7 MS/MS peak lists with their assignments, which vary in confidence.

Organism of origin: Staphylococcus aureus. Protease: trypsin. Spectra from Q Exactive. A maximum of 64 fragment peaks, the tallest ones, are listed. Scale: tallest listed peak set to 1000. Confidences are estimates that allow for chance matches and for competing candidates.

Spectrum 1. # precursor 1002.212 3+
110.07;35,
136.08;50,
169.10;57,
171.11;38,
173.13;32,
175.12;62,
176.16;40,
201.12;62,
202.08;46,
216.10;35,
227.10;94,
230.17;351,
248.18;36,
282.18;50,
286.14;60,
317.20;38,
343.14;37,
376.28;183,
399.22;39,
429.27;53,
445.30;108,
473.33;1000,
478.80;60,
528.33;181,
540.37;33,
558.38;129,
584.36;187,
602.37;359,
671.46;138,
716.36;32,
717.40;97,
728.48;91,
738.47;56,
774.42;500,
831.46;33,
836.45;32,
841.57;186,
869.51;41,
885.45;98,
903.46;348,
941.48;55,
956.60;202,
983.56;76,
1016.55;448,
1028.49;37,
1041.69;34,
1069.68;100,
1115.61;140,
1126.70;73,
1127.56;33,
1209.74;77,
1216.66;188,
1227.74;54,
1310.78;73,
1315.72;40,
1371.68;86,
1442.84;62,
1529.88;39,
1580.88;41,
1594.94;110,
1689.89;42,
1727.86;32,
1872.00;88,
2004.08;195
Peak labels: 376.28 y1 +K[+229.1629] | 473.33 y2 +P | 602.37 y3 +E | 774.42 y5 +GD | 903.46 y6 +E | 1016.55 y7 +L | 1115.61 y8 +V | 1216.66 y9 +T | 1315.72 y10 +V | 445.30 b2 +SK[+229.1629] | 558.38 b3 +I | 671.46 b4 +I | 728.48 b5 +G | 841.57 b6 +I | 956.60 b7 +D | 478.80 b7++ | 1069.68 b8 +L | 1126.70 b9 +G | 1227.74 b10 +T | 1442.84 b12 +TN | 1529.88 b13 +S | 1689.89 b14 +C[+57.0215] | 584.36 y3-H2O | 885.45 y6-H2O | 540.37 b3-H2O | 1209.74 b10-H2O | 1310.78 b11-H2O | 836.45 b14-H2O++ | 1872.00 b16-H2O | 1041.69 a8 | 171.11 IG internal | 173.13 VT-CO internal | 201.12 VT internal | 202.08 NS internal | 216.10 TN internal | 227.10 EP internal | 286.14 GID internal | 399.22 IGID internal | 230.17 tag ion
Peptide: SK[+229.1629]IIGIDLGTTNSC[+57.0215]VTVLEGDEPK[+229.1629]
Estimated confidence: 99%
Elemental formula: C124[13C]8H224N30[15N]2O44S; Theoretical neutral mass: 3003.6204 Da; Intensity explained: 79%; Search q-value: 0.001

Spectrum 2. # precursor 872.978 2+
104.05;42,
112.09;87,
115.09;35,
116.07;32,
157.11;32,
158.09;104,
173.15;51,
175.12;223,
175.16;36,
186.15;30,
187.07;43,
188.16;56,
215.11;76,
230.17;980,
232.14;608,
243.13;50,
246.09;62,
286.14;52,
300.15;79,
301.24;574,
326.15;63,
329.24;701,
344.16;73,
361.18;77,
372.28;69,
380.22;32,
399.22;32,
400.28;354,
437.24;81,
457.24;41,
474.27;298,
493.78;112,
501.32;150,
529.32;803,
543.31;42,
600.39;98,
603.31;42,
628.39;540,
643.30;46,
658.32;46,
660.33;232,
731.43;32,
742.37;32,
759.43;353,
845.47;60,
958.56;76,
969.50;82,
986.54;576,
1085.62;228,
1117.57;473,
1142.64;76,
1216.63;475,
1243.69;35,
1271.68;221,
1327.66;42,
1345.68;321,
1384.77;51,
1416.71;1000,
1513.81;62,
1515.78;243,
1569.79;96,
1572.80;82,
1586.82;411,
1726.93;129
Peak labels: 175.12 y1 +R | 232.14 y2 +G | 361.18 y3 +E | 474.27 y4 +I | 603.31 y5 +E | 660.33 y6 +G | 1117.57 y10 | 1216.63 y11 +V | 1345.68 y12 +E | 1416.71 y13 +A | 329.24 b1 +[+229.1629]-V | 400.28 b2 +A | 529.32 b3 +E | 628.39 b4 +V | 759.43 b5 +M | 986.54 b7 +NI | 1085.62 b8 +V | 1142.64 b9 +G | 1271.68 b10 +E | 1384.77 b11 +I | 1513.81 b12 +E | 157.11 y1-H2O | 158.09 y1-NH3 | 215.11 y2-NH3 | 344.16 y3-NH3 | 457.24 y4-NH3 | 643.30 y6-NH3 | 742.37 y7-NH3 | 969.50 y9-NH3 | 1327.66 y12-H2O | 301.24 a1 | 372.28 a2 | 501.32 a3 | 600.39 a4 | 731.43 a5 | 958.56 a7 | 1243.69 a10 | 187.07 GE internal | 243.13 EI internal | 246.09 MN internal | 286.14 VGE internal | 300.15 AEV internal | 399.22 IVGE internal | 104.05 imm. M | 112.09 imm. R-NH3 | 230.17 tag ion
Peptide: [+229.1629]-VAEVMNIVGEIEGR
Estimated confidence: 99%
Elemental formula: C72[13C]4H130N19[15N]O24S; Theoretical neutral mass: 1743.9392 Da; Intensity explained: 87%; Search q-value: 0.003; Protein match: Ribose-phosphate pyrophosphokinase (prs, P65236); Peptide ends: one end was not made by the enzyme

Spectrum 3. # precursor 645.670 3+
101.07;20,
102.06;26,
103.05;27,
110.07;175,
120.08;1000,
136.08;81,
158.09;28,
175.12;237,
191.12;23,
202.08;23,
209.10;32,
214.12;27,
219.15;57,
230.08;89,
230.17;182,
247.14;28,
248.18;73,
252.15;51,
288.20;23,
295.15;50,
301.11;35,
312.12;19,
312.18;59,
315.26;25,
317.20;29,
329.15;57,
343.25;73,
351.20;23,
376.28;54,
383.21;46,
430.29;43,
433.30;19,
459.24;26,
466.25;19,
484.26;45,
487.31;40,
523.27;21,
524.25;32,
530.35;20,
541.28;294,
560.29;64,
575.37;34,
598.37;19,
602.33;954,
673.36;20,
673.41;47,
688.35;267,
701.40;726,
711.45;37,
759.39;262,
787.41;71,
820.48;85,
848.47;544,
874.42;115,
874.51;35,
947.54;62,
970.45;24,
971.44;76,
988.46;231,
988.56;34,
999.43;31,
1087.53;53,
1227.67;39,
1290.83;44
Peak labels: 175.12 y1 +R | 312.18 y2 +H | 383.21 y3 +A | 484.26 y4 +T | 541.28 y5 +G | 688.35 y6 +F | 759.39 y7 +A | 874.42 y8 +D | 988.46 y9 +N | 1087.53 y10 +V | 317.20 b1 +[+229.1629]-S | 430.29 b2 +L | 487.31 b3 +G | 602.33 b4 +D | 701.40 b5 +V | 848.47 b6 +F | 947.54 b7 +V | 158.09 y1-NH3 | 295.15 y2-NH3 | 466.25 y4-H2O | 523.27 y5-H2O | 524.25 y5-NH3 | 970.45 y9-H2O | 971.44 y9-NH3 | 673.41 a5 | 820.48 a6 | 202.08 ND-CO internal | 209.10 AH internal | 214.12 VN internal | 219.15 VF-CO internal | 230.08 ND internal | 247.14 VF internal | 301.11 NDA internal | 329.15 VND internal | 110.07 imm. H | 120.08 imm. F | 230.17 tag ion
Peptide: [+229.1629]-SLGDVFVNDAFGTAHR
Estimated confidence: 99%
Elemental formula: C83[13C]4H132N23[15N]O26; Theoretical neutral mass: 1933.9849 Da; Intensity explained: 86%; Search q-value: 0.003; Peptide ends: one end was not made by the enzyme

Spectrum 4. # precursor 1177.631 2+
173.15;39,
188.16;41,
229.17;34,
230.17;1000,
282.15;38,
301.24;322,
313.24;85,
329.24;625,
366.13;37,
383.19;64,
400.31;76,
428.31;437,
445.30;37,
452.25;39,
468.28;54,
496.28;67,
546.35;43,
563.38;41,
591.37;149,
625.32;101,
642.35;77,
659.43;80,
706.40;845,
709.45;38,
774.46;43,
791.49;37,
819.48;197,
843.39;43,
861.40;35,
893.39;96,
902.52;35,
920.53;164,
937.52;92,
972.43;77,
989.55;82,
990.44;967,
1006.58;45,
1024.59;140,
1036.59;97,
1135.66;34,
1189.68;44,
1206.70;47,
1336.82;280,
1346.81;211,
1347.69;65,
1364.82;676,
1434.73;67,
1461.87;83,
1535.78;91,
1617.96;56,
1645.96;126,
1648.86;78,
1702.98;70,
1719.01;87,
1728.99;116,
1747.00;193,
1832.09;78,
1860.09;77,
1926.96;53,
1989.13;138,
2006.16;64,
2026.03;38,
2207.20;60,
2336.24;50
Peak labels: 366.13 y2 +W[+31.9898]E | 893.39 y7 | 990.44 y8 +P | 1347.69 y9 +K[+229.1629] | 1434.73 y10 +S | 1535.78 y11 +T | 1648.86 y12 +I | 1926.96 y14 +YD | 2026.03 y15 +V | 329.24 b1 +[+229.1629]-V | 428.31 b2 +V | 591.37 b3 +Y | 706.40 b4 +D | 819.48 b5 +I | 920.53 b6 +T | 1364.82 b8 +SK[+229.1629] | 1461.87 b9 +P | 1645.96 b11 +PS | 1747.00 b12 +T | 1860.09 b13 +I | 1989.13 b14 +E | 2207.20 b15 +W[+31.9898] | 972.43 y8-H2O | 902.52 b6-H2O | 989.55 b7-H2O | 1346.81 b8-H2O | 1728.99 b12-H2O | 301.24 a1 | 400.31 a2 | 563.38 a3 | 791.49 a5 | 1336.82 a8 | 1617.96 a11 | 1719.01 a12 | 1832.09 a13 | 282.15 PPS internal | 383.19 PPST internal | 445.30 SK[+229.1629] internal | 496.28 PPSTI internal | 546.35 TSK[+229.1629] internal | 625.32 PPSTIE internal | 659.43 ITSK[+229.1629] internal | 230.17 tag ion
Peptide: [+229.1629]-VVYDITSK[+229.1629]PPSTIEW[+31.9898]E
Estimated confidence: 90%
Elemental formula: C102[13C]8H170N20[15N]2O34; Theoretical neutral mass: 2353.2459 Da; Intensity explained: 87%; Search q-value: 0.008; Protein match: GMP synthase [glutamine-hydrolyzing] (guaA, P64296)

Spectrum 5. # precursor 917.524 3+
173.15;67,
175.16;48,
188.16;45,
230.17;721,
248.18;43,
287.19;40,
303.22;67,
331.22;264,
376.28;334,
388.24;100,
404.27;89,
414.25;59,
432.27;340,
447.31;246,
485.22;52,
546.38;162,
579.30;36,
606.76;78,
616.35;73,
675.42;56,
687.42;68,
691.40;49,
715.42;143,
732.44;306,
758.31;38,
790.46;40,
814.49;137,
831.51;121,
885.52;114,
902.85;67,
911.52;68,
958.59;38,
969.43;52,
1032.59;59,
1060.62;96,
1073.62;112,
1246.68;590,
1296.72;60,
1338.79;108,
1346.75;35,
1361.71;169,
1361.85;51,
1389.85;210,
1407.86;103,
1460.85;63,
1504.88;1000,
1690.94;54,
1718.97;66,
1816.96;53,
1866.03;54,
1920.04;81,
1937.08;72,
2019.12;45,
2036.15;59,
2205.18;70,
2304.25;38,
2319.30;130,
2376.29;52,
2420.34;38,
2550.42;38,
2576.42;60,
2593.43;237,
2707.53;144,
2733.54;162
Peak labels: 376.28 y1 +K[+229.1629] | 447.31 y2 +A | 546.38 y3 +V | 675.42 y4 +E | 732.44 y5 +G | 831.51 y6 +V | 1060.62 y8 +TQ | 1246.68 y10 +GE | 1361.71 y11 +N[+0.9840] | 1718.97 y12 +K[+229.1629] | 1866.03 y13 +F | 1937.08 y14 +A | 2036.15 y15 +V | 2319.30 y18 +PSV | 2420.34 y19 +T | 331.22 b1 +[+229.1629]-T | 432.27 b2 +T | 616.35 b4 +PS | 715.42 b5 +V | 814.49 b6 +V | 885.52 b7 +A | 1032.59 b8 +F | 1389.85 b9 +K[+229.1629] | 1504.88 b10 +N[+0.9840] | 1690.94 b12 +GE | 1920.04 b14 +TQ | 2019.12 b15 +V | 2205.18 b17 +GE | 2304.25 b18 +V | 414.25 b2-H2O | 303.22 a1 | 404.27 a2 | 687.42 a5 | 1361.85 a9 | 911.52 prec-H2O+++ | 691.40 AFK[+229.1629]N[+0.9840] internal | 230.17 tag ion
Peptide: [+229.1629]-TTPSVVAFK[+229.1629]N[+0.9840]GETQVGEVAK[+229.1629]
Estimated confidence: 99%
Elemental formula: C114[13C]12H207N26[15N]3O38; Theoretical neutral mass: 2749.5470 Da; Intensity explained: 76%; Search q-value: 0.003; Protein match: Chaperone protein DnaK (dnaK, P45554)

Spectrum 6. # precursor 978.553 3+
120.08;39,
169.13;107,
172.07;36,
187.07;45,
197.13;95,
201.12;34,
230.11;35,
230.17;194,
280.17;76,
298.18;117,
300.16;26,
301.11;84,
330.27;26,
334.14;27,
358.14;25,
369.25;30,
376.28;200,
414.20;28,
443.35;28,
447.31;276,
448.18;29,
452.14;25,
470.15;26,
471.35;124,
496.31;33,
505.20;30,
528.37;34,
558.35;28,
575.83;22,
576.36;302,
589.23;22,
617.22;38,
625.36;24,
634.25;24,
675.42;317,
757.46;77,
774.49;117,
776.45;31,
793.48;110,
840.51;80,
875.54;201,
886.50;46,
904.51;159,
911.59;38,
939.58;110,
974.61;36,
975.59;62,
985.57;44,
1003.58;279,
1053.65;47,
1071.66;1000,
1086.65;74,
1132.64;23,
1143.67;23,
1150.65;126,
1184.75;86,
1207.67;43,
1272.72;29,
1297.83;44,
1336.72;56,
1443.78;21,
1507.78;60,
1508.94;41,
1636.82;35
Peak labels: 376.28 y1 +K[+229.1629] | 447.31 y2 +A | 576.36 y3 +E | 675.42 y4 +V | 774.49 y5 +V | 875.54 y6 +T | 974.61 y7 +V | 1071.66 y8 +P | 1184.75 y9 +I | 1297.83 y10 +L | 471.35 b2 +K[+229.1629]I | 528.37 b3 +G | 776.45 b5 +M[+15.9949]T | 904.51 b6 +Q | 1003.58 b7 +V | 1150.65 b8 +F | 575.83 b8++ | 1207.67 b9 +G | 1336.72 b10 +E | 1507.78 b12 +NG | 1636.82 b13 +E | 558.35 y3-H2O | 280.17 y3-NH3++ | 757.46 y5-NH3 | 1053.65 y8-H2O | 840.51 b6-CH4SO | 886.50 b6-H2O | 939.58 b7-CH4SO | 985.57 b7-H2O | 1086.65 b8-CH4SO | 1132.64 b8-H2O | 1143.67 b9-CH4SO | 1272.72 b10-CH4SO | 1443.78 b12-CH4SO | 330.27 a1 | 443.35 a2 | 975.59 a7 | 169.13 PV-CO internal | 172.07 NG internal | 187.07 GE internal | 197.13 PV internal | 201.12 VT internal | 230.11 TQ internal | 298.18 PVT internal | 300.16 GEL internal | 301.11 GEN internal | 334.14 FGE internal | 358.14 GENG internal | 414.20 NGEL internal | 448.18 FGEN internal | 496.31 PVTVV internal | 625.36 PVTVVE internal | 120.08 imm. F | 230.17 tag ion
Peptide: K[+229.1629]IGM[+15.9949]TQVFGENGELIPVTVVEAK[+229.1629]
Estimated confidence: 99%
Elemental formula: C126[13C]8H223N29[15N]2O39S; Theoretical neutral mass: 2932.6349 Da; Intensity explained: 93%; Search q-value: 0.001; Protein match: Large ribosomal subunit protein uL3 (rplC, P60448)

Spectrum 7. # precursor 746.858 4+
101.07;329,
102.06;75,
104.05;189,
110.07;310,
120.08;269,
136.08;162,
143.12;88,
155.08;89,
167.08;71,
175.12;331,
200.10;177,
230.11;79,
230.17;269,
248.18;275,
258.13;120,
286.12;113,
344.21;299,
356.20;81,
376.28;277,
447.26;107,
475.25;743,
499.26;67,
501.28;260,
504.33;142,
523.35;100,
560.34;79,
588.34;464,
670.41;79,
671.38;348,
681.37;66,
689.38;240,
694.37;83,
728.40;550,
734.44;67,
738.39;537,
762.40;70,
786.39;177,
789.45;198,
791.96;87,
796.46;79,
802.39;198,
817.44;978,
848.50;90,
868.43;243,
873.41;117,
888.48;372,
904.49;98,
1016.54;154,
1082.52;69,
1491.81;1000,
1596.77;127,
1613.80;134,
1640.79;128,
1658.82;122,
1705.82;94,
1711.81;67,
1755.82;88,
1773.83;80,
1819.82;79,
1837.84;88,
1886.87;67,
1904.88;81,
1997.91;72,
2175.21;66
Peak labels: 175.12 y1 +R | 501.28 y4 +PQT | 802.39 y7 +GPM[+15.9949] | 1837.84 y18 | 344.21 b1 +[+229.1629]-N | 475.25 b2 +M | 588.34 b3 +I | 689.38 b4 +T | 817.44 b6 +GA | 888.48 b7 +A | 1016.54 b8 +Q | 681.37 y6-CH4SO | 738.39 y7-CH4SO | 1082.52 y11-CH4SO | 1819.82 y18-H2O | 1904.88 y19-CH4SO | 671.38 b4-H2O | 728.40 b5-H2O | 447.26 a2 | 560.34 a3 | 789.45 a6 | 155.08 GP internal | 200.10 AQ internal | 230.11 QT internal | 101.07 imm. Q | 104.05 imm. M | 230.17 tag ion
Peptide: [+229.1629]-NMITGAAQMDGGILVVSAADGPM[+15.9949]PQTR and a calcium ion in place of two protons (+37.947 Da), position not fixed by the fragments
Estimated confidence: 35%
Not ruled out: other, probability 65%